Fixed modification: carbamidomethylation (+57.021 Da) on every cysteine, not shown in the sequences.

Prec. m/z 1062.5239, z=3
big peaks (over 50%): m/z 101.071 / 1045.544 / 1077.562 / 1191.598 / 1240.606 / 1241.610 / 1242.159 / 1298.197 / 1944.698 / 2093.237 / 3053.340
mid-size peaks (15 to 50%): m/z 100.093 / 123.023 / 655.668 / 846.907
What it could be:
1. SNQNM[Oxidation]LTNLSQLNETLKEALSNYM[Oxidation]IQR (confidence 0.60)
2. another sequence or form (confidence 0.40)
Neutral mass: 3184.550 Da
Annotated peaks:
y10: 1240.606
y18^2: 1077.562
y21^2: 1241.610
y22^2: 1298.197
y18-CH4SO^2: 1045.544
imm. Q: 101.071

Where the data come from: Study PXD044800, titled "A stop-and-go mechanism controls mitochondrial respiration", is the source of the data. The material is from Saccharomyces cerevisiae. For digestion, trypsin was used. Analysis was carried out on Orbitrap Exploris 480.